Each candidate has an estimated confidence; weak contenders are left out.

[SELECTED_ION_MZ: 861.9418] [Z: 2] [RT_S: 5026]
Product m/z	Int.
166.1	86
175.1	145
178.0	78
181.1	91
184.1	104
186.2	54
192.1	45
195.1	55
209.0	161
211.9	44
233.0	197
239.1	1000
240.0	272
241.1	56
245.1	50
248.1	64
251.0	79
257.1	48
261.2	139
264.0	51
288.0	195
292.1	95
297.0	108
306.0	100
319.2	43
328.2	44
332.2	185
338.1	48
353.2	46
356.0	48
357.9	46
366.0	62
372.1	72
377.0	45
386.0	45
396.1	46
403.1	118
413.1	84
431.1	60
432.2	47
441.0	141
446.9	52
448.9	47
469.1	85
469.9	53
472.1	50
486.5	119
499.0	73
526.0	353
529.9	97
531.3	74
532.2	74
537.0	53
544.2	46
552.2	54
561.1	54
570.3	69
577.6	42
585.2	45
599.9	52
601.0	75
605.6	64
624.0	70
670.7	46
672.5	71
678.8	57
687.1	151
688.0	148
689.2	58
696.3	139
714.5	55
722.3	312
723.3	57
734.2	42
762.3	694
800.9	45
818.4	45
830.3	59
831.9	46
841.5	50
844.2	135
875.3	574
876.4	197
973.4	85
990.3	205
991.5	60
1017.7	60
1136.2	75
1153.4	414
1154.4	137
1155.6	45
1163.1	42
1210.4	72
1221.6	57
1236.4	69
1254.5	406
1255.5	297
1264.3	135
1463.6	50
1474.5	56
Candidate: IFAHTYDGLNSLCLR
ID confidence: almost certain, 99%
Error: +7.6 ppm
Intensity explained: 35%
Cleavages seen: 9 of 14
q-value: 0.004
Precursor neutral mass: 1721.869 Da
Fragment assignments:
- y1, 175.1
- a2, 233.0
- b2, 261.2
- y2, 288.0
- b3, 332.2
- a4, 441.0
- b4, 469.1
- b5-H2O, 552.2
- b5, 570.3
- y6-H2O or y12-H2O++, 687.1
- y12++, 696.3
- y7, 818.4
- b7-H2O, 830.3
- y8, 875.3
- y8 13C, 876.4
- y9-NH3, 973.4
- y9, 990.3
- y9 13C, 991.5
- y10, 1153.4
- y10 13C, 1154.4
- y11-H2O, 1236.4
- y11, 1254.5
- y11 13C, 1255.5

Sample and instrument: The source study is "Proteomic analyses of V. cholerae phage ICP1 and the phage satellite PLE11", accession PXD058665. Species listed for the study: Vibrio cholerae O1 biovar El Tor str. N16961 and Vibrio phage ICP1_2006_E. Experimental condition: strain: ICP1_2006_Dha_E deltaCRISPR deltacas2-3; material: purified ICP1 virions; genotype: PLE-negative host; treatment: infection with ICP1_2006_Dha_E deltaCRISPR deltacas2-3 at MOI 2.5. Digest: trypsin. Setup: Orbitrap Fusion Lumos, HCD. Fragments were measured at unit resolution, so match them within 0.5 m/z.